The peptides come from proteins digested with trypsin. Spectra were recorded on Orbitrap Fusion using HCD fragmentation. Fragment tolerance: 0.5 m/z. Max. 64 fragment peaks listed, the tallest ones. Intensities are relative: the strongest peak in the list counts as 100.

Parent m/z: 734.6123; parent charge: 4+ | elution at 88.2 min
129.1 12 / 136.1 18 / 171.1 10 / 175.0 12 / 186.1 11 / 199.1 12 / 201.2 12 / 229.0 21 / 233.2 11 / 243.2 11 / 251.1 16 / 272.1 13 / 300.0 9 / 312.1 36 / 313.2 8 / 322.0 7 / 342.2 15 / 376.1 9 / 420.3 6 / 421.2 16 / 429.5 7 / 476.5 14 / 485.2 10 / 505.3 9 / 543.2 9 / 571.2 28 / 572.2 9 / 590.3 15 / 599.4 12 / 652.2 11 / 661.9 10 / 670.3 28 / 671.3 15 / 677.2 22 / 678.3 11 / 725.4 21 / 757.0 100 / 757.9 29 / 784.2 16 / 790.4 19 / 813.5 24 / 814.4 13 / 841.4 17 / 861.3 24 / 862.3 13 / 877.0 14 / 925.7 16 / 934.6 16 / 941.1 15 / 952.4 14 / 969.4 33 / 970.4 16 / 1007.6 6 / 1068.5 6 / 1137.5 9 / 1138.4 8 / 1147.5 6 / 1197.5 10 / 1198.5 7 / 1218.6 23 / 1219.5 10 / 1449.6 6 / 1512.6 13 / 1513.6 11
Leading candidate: DRPMAVNGQVEILPMM(ox)YLALSYDHR (prob. 65%) / DRPMAVNGQVEILPM(ox)MYLALSYDHR (prob. 35%)
These differ only in where the modification sits.
Annotation for the first candidate:
* 136.1 = immonium Y
* 175.0 = y1
* 272.1 = b2
* 312.1 = y2
* 421.2 = b8++
* 485.2 = b9++
* 543.2 = a5
* 571.2 = b5
* 590.3 = y4
* 599.4 = b11++
* 652.2 = b6-H2O
* 670.3 = b6
* 671.3 = b6 isotope
* 677.2 = y5
* 678.3 = y5 isotope
* 757.0 = y12++
* 784.2 = b7
* 790.4 = y6
* 813.5 = y13++
* 841.4 = b8
* 861.3 = y7
* 862.3 = y7 isotope
* 934.6 = y15++
* 952.4 = b9-NH3
* 969.4 = b9
* 970.4 = b9 isotope
* 1068.5 = b10
* 1137.5 = y9
* 1138.4 = y9 isotope
* 1197.5 = b11
* 1198.5 = b11 isotope
* 1218.6 = y21++
* 1512.6 = y12
* 1513.6 = y12 isotope